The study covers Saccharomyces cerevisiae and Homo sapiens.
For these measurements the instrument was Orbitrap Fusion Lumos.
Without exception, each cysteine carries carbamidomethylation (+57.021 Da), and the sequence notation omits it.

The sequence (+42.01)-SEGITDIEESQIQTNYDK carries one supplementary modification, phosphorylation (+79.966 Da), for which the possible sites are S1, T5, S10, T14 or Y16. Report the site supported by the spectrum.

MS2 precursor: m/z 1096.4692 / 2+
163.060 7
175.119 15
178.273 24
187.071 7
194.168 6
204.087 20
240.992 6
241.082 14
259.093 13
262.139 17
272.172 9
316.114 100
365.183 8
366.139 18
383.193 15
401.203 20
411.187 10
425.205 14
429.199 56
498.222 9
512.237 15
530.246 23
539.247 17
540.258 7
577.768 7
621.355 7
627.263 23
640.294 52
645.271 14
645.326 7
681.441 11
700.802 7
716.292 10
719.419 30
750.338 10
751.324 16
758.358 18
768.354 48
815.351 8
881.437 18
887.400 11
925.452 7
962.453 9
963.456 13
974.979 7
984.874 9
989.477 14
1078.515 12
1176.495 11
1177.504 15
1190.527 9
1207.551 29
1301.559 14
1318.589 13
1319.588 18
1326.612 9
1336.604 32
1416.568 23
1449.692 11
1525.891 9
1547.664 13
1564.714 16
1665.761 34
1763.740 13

ion(s): y5 at 640.294, y6 at 768.354 and y7 at 881.437 | fits: S10 | does not fit: T14. The assignment to S10 agrees with b5 at 530.246, b6 at 645.271 and b7 at 758.358, while the assignment to T5 does not. Judged by y5 at 640.294, y6 at 768.354 and y7 at 881.437, the fit is to S10 and not to Y16. The modification sits at S10, so the peptide is (+42.01)-SEGITDIEES(+79.97)QIQTNYDK.

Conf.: 0.99
Fragment matches: 187.071 (internal EG); 241.082 (b2-H2O); 259.093 (b2); 262.139 (y2); 316.114 (b3); 401.203 (a4); 411.187 (b4-H2O); 425.205 (y3); 429.199 (b4); 512.237 (b5-H2O); 530.246 (b5); 539.247 (y4); 540.258 (y4 iso1); 627.263 (b6-H2O); 640.294 (y5); 645.271 (b6); 750.338 (y6-H2O); 751.324 (y6-NH3); 758.358 (b7); 768.354 (y6); 881.437 (y7); 887.400 (b8); 1078.515 (y9-H3PO4); 1176.495 (y9); 1177.504 (y9 iso1); 1207.551 (y10-H3PO4); 1326.612 (b12-H3PO4); 1336.604 (y11-H3PO4); 1416.568 (y11-H2O); 1449.692 (y12-H3PO4); 1547.664 (y12); 1564.714 (y13-H3PO4); 1665.761 (y14-H3PO4); 1763.740 (y14)